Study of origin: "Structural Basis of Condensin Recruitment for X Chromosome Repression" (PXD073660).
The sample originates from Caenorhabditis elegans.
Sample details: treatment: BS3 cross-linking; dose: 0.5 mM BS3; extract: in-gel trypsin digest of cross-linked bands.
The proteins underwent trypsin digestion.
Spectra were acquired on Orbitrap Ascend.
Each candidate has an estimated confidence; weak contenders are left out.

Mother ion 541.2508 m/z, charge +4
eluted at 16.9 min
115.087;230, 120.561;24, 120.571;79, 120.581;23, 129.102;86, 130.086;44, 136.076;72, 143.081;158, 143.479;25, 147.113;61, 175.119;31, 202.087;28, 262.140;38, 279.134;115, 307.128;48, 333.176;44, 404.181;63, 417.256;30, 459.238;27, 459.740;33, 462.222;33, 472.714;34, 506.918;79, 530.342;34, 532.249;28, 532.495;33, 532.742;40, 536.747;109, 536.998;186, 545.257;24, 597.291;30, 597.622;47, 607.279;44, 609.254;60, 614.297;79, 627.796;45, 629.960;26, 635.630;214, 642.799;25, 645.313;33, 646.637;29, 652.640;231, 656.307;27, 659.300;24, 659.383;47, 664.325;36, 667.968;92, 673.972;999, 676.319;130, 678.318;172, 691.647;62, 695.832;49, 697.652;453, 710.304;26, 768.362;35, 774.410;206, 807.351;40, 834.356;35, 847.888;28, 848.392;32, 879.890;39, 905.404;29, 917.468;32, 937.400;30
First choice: AADDRNETGRPATPTM[Oxidation]EADK - 99%
Modified residues: oxidation on M16; Precursor error: +1.6 ppm; Explained intensity: 61%; Bond coverage: 15 of 19; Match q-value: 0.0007; Protein: Condensin complex subunit dpy-26 (dpy-26, G5EGE9); Protein positions: 1048-1067; Neutral mass: 2160.974 Da
Matched peaks: 115.087 a_2, 129.102 y_1-H2O, 130.086 y_1-NH3, 143.081 b_2, 147.113 y_1, 262.140 y_2, 333.176 y_3, 404.181 y_7²⁺, 462.222 y_4, 536.747 precursor-H2O⁴⁺, 536.998 precursor-NH3⁴⁺, 545.257 y_15³⁺, 597.291 y_16³⁺, 597.622 y_16³⁺ 13C, 609.254 y_5, 627.796 b_12²⁺, 635.630 y_17³⁺, 645.313 y_12²⁺, 673.972 y_18³⁺, 678.318 b_13²⁺, 695.832 y_13²⁺, 697.652 y_19³⁺, 710.304 y_6, 768.362 b_15-H2O²⁺, 807.351 y_7